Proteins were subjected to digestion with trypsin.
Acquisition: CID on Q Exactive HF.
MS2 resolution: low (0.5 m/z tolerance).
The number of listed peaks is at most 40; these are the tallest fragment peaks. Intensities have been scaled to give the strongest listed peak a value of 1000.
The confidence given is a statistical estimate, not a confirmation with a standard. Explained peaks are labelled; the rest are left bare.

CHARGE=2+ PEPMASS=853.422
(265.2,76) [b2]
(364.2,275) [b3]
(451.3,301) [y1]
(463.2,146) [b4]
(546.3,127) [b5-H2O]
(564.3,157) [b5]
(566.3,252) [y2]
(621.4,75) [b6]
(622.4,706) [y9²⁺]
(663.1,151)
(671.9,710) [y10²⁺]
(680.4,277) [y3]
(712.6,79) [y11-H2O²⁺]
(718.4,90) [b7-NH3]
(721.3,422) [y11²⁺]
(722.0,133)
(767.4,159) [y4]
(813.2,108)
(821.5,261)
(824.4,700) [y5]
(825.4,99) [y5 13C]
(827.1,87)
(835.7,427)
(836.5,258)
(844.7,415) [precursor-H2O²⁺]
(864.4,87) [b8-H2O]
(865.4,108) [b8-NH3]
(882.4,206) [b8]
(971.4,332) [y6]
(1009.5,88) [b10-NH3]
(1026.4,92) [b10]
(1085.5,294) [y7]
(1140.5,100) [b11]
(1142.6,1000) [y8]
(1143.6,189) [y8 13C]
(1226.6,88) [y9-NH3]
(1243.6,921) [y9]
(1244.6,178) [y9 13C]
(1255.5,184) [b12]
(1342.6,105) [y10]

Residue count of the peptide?
It has 13 residues.

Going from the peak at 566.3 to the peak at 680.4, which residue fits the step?
They sit 114.1 apart, and that matches asparagine (N) (residue mass 114.0).

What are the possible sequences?
TYVVTGNM(+15.99)GSNDK(+304.21) (very high)

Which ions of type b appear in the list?
b2, b3, b4, b5, b6, b8, b10, b11 and b12.

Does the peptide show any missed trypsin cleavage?
No missed cleavages.

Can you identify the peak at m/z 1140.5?
That peak, m/z 1140.5, is b11: the first 11 residues (TYVVTGNMGSN), charge 1+.